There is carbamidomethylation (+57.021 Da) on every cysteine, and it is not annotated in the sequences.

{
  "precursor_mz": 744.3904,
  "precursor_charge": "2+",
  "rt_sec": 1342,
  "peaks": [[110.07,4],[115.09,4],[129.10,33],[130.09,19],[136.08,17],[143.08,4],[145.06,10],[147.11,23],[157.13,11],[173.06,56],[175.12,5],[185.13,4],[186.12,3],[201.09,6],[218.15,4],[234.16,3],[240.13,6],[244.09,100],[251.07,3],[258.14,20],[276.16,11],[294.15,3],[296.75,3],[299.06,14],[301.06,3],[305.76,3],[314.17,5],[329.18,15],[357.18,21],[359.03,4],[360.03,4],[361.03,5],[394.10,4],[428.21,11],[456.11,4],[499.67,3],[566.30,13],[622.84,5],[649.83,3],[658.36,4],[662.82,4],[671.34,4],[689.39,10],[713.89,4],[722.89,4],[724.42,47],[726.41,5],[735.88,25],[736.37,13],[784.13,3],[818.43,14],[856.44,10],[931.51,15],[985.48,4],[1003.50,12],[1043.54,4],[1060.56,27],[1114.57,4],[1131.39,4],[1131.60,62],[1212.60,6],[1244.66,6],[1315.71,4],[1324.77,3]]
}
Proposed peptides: {"[+43.0058]-EAIAELEREKEK": "99%"}
Formula: C62H106N18O24 | Calculated monoisotopic mass: 1486.7627 Da | Explained intensity: 71% | Backbone bonds with an ion: 9 of 11 | From protein: Plectin (PLEC, Q15149) | Position in protein: 2587-2598 | Species: Homo sapiens | Residues the ladder does not order: R8-K10
Fragment ions: y1 at 147.11 | y2 at 276.16 | y5 at 689.39 | y6 at 818.43 | y7 at 931.51 | y8 at 1060.56 | y9 at 1131.60 | y9²⁺ at 566.30 | y10²⁺ at 622.84 | y11 at 1315.71 | y11²⁺ at 658.36 | b1 at 173.06 | b2 at 244.09 | b3 at 357.18 | b4 at 428.21 | b10 at 1212.60 | b11²⁺ at 671.34 | y1-H2O at 129.10 | y1-NH3 at 130.09 | y2-H2O at 258.14 | y8-NH3 at 1043.54 | y9-NH3 at 1114.57 | b11-NH3²⁺ at 662.82 | a1 at 145.06 | a3 at 329.18 | precursor-NH3²⁺ at 735.88 | int(AI-CO) at 157.13 | int(AI) at 185.13 | int(AE) at 201.09 | int(IAE) at 314.17

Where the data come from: The sample was sourced from Homo sapiens. Sample details: material: lung tissue; clinical group: lung squamous cell carcinoma tumor; method: label-free LC-MS/MS, Q Exactive, basic reversed-phase fractionation; fraction: bRPLC fraction 07. The sample was digested using trypsin. Precursor fragmentation: HCD.